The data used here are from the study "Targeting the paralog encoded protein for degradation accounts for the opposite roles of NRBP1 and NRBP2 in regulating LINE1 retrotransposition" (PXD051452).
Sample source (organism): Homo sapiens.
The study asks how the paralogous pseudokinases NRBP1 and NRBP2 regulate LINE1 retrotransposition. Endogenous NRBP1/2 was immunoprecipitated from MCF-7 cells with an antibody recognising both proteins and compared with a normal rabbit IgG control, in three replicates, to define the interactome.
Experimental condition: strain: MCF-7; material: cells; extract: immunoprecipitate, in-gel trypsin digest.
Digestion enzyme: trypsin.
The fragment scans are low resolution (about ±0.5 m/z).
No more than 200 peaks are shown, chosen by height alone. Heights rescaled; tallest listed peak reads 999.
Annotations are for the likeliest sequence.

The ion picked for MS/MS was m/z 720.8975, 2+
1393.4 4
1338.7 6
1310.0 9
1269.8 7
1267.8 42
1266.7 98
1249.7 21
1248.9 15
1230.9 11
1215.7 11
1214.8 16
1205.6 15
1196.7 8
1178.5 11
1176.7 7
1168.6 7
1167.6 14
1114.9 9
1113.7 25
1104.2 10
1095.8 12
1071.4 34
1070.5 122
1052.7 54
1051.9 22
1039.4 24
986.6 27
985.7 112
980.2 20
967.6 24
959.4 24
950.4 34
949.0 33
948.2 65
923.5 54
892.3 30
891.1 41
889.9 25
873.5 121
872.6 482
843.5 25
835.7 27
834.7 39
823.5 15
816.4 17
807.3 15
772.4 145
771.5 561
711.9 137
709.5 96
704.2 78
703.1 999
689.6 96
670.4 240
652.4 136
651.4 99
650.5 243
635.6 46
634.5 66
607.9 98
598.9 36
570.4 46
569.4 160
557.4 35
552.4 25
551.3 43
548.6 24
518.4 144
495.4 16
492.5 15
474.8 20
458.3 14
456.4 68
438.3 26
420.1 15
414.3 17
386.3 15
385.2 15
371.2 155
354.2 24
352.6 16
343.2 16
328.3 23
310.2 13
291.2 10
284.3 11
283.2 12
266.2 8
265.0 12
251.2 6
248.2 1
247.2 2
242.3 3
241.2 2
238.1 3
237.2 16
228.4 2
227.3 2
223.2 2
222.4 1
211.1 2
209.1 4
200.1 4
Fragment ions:
371.2	y3+ +PVR
518.4	y4+ +M[Oxidation]
771.5	y7+ +GPV
872.6	y8+ +T
985.7	y9+ +L
1113.7	y10+ +Q
557.4	y10++
607.9	y11++ +T
328.3	b3+ +[Acetyl]-LAT
456.4	b4+ +Q
569.4	b5+ +L
670.4	b6+ +T
923.5	b9+ +GPV
1070.5	b10+ +M[Oxidation]
1266.7	b12+ +PV
354.2	y3-NH3+
967.6	y9-H2O+
438.3	b4-H2O+
551.3	b5-H2O+
652.4	b6-H2O+
709.5	b7-H2O+
1052.7	b10-H2O+
1249.7	b12-NH3+
711.9	precursor-H2O++
570.4	b5+ iso1
772.4	y7+ iso1
873.5	y8+ iso1
986.6	y9+ iso1
1071.4	b10+ iso1
Call: [Acetyl]-LATQLTGPVM[Oxidation]PVR 85%; else anything else 15%
Modifications: acetylation on the N-terminus and oxidation on M10
Calculated monoisotopic mass: 1439.7806 Da
Precursor error: -0.1 ppm
Matched intensity: 55%
Cleavages seen: 8 of 12
From protein: Large ribosomal subunit protein eL13 (RPL13, P26373)
Location: 146-158
Taxon: Homo sapiens
Precursor neutral mass: 1439.780 Da